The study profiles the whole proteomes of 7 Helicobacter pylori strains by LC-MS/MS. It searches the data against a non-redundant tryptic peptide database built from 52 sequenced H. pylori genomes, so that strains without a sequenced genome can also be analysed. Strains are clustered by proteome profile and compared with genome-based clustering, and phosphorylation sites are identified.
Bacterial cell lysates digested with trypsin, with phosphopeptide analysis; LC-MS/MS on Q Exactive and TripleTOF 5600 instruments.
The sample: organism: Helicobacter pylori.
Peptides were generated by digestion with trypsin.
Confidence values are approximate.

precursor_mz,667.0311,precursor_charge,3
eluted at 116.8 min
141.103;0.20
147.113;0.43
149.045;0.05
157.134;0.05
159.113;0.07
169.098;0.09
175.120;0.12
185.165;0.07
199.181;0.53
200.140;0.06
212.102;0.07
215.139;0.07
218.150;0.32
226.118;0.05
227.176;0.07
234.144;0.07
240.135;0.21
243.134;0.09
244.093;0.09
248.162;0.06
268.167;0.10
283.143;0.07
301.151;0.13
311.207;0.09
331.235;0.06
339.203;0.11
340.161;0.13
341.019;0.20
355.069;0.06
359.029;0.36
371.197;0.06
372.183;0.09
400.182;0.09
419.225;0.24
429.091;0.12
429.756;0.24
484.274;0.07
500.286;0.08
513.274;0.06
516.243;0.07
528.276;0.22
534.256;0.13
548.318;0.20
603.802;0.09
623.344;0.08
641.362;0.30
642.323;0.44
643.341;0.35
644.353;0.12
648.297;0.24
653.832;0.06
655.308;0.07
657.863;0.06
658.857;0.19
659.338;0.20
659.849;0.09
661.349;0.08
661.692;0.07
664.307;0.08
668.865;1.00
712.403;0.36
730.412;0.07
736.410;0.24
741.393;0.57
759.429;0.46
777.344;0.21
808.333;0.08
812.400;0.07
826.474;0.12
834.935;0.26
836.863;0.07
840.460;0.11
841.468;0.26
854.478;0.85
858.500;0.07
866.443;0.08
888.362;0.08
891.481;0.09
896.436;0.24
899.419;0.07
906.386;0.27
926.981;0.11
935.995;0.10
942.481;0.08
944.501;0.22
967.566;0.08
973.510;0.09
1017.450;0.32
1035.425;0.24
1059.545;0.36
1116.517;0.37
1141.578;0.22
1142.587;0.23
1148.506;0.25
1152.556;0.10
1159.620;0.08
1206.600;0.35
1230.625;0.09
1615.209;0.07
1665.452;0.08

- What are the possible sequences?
  * KGDQVIAQVSDERLEIAK (confidence 99%)

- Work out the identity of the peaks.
  147.113: y1; 712.403: b7; 218.150: y2; 641.362: b6; 834.935: b15^2+; 841.468: y7-NH3; 429.756: y7^2+; 736.410: y13^2+; 1142.587: y10-NH3; 528.276: b5; 1141.578: b11; 301.151: b3; 644.353: y11^2+; 926.981: b17^2+; 840.460: b8; 935.995: y17^2+; 891.481: b16^2+; 169.098: b2-NH3; 400.182: internal-GDQV; 1159.620: y10; 500.286: a5; 623.344: b6-H2O; 661.349: precursor-NH3^3+; 858.500: y7; 283.143: b3-H2O; 200.140: y2-H2O; 331.235: y3